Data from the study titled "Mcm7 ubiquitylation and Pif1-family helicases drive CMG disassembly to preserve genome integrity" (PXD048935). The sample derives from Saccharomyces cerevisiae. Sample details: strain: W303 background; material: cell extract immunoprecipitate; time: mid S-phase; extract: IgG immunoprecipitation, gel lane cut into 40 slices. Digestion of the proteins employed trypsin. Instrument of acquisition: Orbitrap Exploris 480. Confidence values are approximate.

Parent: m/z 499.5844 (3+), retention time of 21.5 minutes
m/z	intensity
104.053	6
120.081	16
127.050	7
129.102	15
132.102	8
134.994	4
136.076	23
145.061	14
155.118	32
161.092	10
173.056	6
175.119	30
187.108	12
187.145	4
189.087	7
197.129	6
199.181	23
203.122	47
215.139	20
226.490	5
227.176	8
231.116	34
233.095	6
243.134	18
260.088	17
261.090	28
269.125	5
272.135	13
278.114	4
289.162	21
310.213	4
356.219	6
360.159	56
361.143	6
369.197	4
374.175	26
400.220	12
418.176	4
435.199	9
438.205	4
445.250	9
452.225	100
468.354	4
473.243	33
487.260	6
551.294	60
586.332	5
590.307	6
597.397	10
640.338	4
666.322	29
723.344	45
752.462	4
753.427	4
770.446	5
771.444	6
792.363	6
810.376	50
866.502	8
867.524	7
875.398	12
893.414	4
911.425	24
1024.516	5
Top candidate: VMELITSGDVYNR 99%
Modified residues: none | Formula: C64H105N17O22S | Monoisotopic mass: 1495.7341 Da | Bonds covered: 11 of 12 | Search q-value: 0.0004 | Precursor neutral mass: 1495.731 Da
Annotated peaks:
104.053	6	M immonium
120.081	16	unknown
127.050	7	internal-SG-H2O
129.102	15	unknown
132.102	8	unknown
134.994	4	unknown
136.076	23	Y immonium
145.061	14	internal-SG
155.118	32	unknown
161.092	10	internal-TS-CO
173.056	6	internal-GD
175.119	30	y1
187.108	12	unknown
187.145	4	internal-IT-CO
189.087	7	internal-TS
197.129	6	internal-IT-H2O
199.181	23	internal-LI-CO
203.122	47	a2
215.139	20	internal-IT
226.490	5	unknown
227.176	8	internal-LI
231.116	34	b2
233.095	6	internal-ME-CO
243.134	18	internal-EL
260.088	17	internal-SGD
261.090	28	internal-ME
269.125	5	unknown
272.135	13	y2-NH3
278.114	4	internal-YN
289.162	21	y2
310.213	4	unknown
356.219	6	internal-ELI
360.159	56	b3
361.143	6	unknown
369.197	4	unknown
374.175	26	internal-MEL
400.220	12	unknown
418.176	4	unknown
435.199	9	y3-NH3
438.205	4	unknown
445.250	9	a4
452.225	100	y3
468.354	4	unknown
473.243	33	b4
487.260	6	internal-MELI
551.294	60	y4
586.332	5	b5
590.307	6	unknown
597.397	10	unknown
640.338	4	unknown
666.322	29	y5
723.344	45	y6
752.462	4	unknown
753.427	4	unknown
770.446	5	unknown
771.444	6	unknown
792.363	6	y7-H2O
810.376	50	y7
866.502	8	unknown
867.524	7	unknown
875.398	12	unknown
893.414	4	y8-H2O
911.425	24	y8
1024.516	5	y9